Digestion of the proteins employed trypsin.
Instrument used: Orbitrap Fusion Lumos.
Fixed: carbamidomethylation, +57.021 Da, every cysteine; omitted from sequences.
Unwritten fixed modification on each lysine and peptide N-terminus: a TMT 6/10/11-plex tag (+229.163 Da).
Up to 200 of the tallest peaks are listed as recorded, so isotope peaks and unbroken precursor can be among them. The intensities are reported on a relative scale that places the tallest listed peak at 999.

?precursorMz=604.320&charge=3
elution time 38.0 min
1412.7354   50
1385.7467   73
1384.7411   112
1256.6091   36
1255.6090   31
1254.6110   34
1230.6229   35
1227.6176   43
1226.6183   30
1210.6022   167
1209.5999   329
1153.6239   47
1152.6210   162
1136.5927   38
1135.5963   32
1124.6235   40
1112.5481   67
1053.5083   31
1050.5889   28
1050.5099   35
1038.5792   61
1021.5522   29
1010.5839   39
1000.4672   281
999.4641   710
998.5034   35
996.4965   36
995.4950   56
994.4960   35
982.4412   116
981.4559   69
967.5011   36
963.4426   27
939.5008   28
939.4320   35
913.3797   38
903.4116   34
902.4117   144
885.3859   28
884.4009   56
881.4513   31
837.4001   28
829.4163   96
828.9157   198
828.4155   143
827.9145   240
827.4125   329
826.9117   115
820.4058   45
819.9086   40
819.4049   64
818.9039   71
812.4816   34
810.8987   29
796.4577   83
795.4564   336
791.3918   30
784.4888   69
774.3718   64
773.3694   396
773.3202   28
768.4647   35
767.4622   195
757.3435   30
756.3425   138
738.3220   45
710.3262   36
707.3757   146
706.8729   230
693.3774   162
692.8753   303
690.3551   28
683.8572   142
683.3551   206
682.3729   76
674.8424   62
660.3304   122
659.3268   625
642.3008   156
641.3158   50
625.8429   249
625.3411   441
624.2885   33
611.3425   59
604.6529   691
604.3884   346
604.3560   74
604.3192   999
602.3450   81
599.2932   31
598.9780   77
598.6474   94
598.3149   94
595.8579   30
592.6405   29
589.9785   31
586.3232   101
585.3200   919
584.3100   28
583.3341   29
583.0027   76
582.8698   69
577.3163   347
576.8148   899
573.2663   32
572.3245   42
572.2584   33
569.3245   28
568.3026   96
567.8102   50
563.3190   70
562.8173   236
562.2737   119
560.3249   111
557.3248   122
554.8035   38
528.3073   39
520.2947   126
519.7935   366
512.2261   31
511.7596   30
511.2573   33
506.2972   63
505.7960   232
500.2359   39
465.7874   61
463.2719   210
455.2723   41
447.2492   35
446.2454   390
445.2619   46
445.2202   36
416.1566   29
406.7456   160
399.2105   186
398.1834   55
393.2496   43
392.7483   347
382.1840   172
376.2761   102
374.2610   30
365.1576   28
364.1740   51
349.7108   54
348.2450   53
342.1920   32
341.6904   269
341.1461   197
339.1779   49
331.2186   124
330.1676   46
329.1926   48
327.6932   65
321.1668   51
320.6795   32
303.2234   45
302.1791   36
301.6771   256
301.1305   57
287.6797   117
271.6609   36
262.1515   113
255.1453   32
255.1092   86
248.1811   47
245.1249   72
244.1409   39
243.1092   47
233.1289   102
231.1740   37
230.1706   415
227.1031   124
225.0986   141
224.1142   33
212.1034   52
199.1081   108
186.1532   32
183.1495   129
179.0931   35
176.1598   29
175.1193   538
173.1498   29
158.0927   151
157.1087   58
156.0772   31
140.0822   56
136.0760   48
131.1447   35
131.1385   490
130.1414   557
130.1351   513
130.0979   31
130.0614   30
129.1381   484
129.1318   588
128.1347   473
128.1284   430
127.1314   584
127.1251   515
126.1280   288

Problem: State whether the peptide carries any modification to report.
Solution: No modification to report.

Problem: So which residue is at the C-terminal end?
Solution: Arginine, symbol R.

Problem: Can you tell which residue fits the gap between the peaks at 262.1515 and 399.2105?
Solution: gap=137.0590; residue=histidine (H); residue mass=137.0589

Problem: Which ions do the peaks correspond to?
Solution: 175.12 (y1); 262.15 (y2); 399.21 (y3); 562.27 (y4); 659.33 (y5); 330.17 (y5²⁺); 773.37 (y6); 902.41 (y7); 999.46 (y8); 500.24 (y8²⁺); 1112.55 (y9); 1209.60 (y10); 683.36 (y11²⁺); 331.22 (b1); 446.25 (b2); 602.35 (b3); 301.68 (b3²⁺); 812.48 (b5); 406.75 (b5²⁺); 455.27 (b6²⁺); 1038.58 (b7); 519.79 (b7²⁺); 1152.62 (b8); 576.81 (b8²⁺); 625.34 (b9²⁺); 1412.74 (b10); 706.87 (b10²⁺); 157.11 (y1-H2O); 158.09 (y1-NH3); 244.14 (y2-H2O); 245.12 (y2-NH3); 382.18 (y3-NH3); 641.32 (y5-H2O); 642.30 (y5-NH3); 756.34 (y6-NH3); 884.40 (y7-H2O); 885.39 (y7-NH3); 981.46 (y8-H2O); 982.44 (y8-NH3); 674.84 (y11-NH3²⁺); 585.32 (b3-NH3); 682.37 (b4-NH3); 341.69 (b4-NH3²⁺); 795.46 (b5-NH3); 1021.55 (b7-NH3); 1135.60 (b8-NH3); 567.81 (b8-H2O²⁺); 568.30 (b8-NH3²⁺); 303.22 (a1); 784.49 (a5); 1010.58 (a7); 1124.62 (a8); 1384.74 (a10); 598.31 (prec-H2O³⁺); 604.32 (prec³⁺); 199.11 (PE-CO internal); 212.10 (NP internal); 225.10 (HS internal); 227.10 (PE internal); 301.13 (YH internal); 341.15 (PEN internal); 398.18 (PYH internal); 512.23 (NPYH internal); 738.32 (PENPYH internal); 136.08 (immonium Y); 230.17 (tag ion); 126.13 (tag reporter); 127.13 (tag reporter); 127.13 (tag reporter); 128.13 (tag reporter); 128.13 (tag reporter); 129.13 (tag reporter); 129.14 (tag reporter); 130.14 (tag reporter); 130.14 (tag reporter); 131.14 (tag reporter); 131.14 (tag reporter); 231.17 (tag ion M+1); 302.18 (b3²⁺ M+1); 342.19 (b4-NH3²⁺ M+1); 447.25 (b2 M+1); 520.29 (b7²⁺ M+1); 577.32 (b8²⁺ M+1); 586.32 (b3-NH3 M+1); 598.65 (prec-H2O³⁺ M+1); 598.98 (prec-H2O³⁺ M+2); 604.65 (prec³⁺ M+1); 625.84 (b9²⁺ M+1); 660.33 (y5 M+1); 683.86 (y11²⁺ M+1); 707.38 (b10²⁺ M+1); 757.34 (y6-NH3 M+1); 774.37 (y6 M+1); 796.46 (b5-NH3 M+1); 903.41 (y7 M+1); 1000.47 (y8 M+1); 1136.59 (b8-NH3 M+1); 1153.62 (b8 M+1); 1210.60 (y10 M+1); 1385.75 (a10 M+1)

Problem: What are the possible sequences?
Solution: {"TDRPLPENPYHSR": 0.99}

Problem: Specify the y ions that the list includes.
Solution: y1, y2, y3, y4, y5, y6, y7, y8, y9, y10 and y11.

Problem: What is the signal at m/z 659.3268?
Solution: The peak at m/z 659.3268 belongs to y5, i.e. the last 5 residues (PYHSR), charge 1+.